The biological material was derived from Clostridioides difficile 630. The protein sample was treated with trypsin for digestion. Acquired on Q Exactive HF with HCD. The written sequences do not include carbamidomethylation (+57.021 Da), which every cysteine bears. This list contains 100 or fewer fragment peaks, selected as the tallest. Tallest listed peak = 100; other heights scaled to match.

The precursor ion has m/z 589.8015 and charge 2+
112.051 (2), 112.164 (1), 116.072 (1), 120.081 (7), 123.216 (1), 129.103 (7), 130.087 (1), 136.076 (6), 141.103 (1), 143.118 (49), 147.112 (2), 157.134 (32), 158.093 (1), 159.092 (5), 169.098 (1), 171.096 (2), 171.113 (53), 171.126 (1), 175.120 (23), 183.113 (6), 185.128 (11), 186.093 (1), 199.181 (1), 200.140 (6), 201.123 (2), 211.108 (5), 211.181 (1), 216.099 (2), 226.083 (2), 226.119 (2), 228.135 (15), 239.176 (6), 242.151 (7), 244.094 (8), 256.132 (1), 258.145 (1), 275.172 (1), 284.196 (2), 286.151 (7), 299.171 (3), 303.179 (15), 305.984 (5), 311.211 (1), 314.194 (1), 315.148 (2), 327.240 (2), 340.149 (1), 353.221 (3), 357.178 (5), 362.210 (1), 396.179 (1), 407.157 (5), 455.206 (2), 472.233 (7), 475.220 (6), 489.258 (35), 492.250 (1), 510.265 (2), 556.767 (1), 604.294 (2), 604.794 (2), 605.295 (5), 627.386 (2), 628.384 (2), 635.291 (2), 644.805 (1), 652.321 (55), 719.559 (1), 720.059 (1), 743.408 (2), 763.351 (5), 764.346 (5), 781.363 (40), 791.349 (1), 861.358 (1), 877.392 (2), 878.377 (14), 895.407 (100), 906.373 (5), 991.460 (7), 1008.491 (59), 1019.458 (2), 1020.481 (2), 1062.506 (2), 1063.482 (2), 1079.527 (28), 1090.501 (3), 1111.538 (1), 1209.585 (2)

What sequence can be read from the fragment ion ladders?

The precursor m/z of 589.8015 at charge 2+ translates to a neutral mass of 1177.588 Da.

y ladder, read from the C-terminal end, beginning with water plus a proton (19.018):
y1 175.120: +156.102 = R
y2 303.179: +128.059 = Q
y3 489.258: +186.079 = W
y4 652.321: +163.063 = Y
y5 781.363: +129.042 = E
y6 895.407: +114.044 = N
y7 1008.491: +113.084 = L/I
y8 1079.527: +71.036 = A
From the last y ion to the intact peptide (MH+): 99.07 = V

b ladder as read from the N-terminus, with a proton (1.007) as the base:
b2 171.113: +170.106 = a gap, perhaps A + V, or G + L/I
b3 284.196: +113.083 = L/I

VALNEYWQR is the matched peptide, and its calculated mass is 1177.588 Da. The mass differences alone cannot distinguish L from I.

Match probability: 99%
Peak annotations:
imm. Y 136.076
a2 143.118
internal-AL-CO 157.134
y1-NH3 158.093
imm. W 159.092
b2 171.113
y1 175.120
internal-AL 185.128
internal-LN-CO 200.140
internal-NE-CO 216.099
internal-NE-H2O 226.083
internal-LN 228.135
internal-NE 244.094
b3 284.196
y2-NH3 286.151
internal-ALN 299.171
y2 303.179
internal-WQ 315.148
internal-LNE 357.178
internal-NEY 407.157
y3-NH3 472.233
y3 489.258
y4-NH3 635.291
y4 652.321
y5-H2O 763.351
y5 781.363
y6-H2O 877.392
y6-NH3 878.377
y6 895.407
y7-NH3 991.460
y7 1008.491
y8-NH3 1062.506
y8 1079.527